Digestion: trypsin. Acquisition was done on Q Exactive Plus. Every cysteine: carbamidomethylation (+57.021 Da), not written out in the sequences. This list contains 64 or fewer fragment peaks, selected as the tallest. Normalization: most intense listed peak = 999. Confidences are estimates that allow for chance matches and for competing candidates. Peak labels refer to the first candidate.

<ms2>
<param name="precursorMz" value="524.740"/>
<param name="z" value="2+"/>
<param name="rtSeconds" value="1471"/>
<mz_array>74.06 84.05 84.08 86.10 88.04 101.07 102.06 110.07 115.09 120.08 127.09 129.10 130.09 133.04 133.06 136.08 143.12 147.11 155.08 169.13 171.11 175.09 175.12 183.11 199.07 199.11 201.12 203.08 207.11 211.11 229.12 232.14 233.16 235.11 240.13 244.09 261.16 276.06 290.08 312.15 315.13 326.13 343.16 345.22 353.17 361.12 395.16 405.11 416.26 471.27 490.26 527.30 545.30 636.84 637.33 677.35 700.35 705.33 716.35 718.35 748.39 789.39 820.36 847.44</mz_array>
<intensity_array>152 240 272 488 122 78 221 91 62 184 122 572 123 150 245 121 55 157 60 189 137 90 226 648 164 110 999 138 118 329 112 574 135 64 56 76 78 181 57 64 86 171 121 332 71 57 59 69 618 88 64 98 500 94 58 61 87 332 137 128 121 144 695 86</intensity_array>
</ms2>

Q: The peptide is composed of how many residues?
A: 9 residues in total.

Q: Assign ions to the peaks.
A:
a2 201.12
y7 820.36
y4 416.26
y2 232.14
y5 545.30
imm L/I 86.10
y3 345.22
y6 705.33
b2-H2O 211.11
imm E-H2O 84.05
y1 175.12
a1 102.06
internal DC 276.06
b3-H2O 326.13
imm C(cam) 133.04
internal LG 171.11
imm D 88.04
b2 229.12
y5-H2O 527.30
y6++ 353.17
internal DCE 405.11
internal CE 290.08
internal CEA 361.12
internal LG-CO 143.12

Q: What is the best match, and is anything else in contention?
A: EVDCEALGR, 99%

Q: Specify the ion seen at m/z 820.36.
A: At m/z 820.36 the ion is y7, which denotes the last 7 residues (DCEALGR), charge 1+.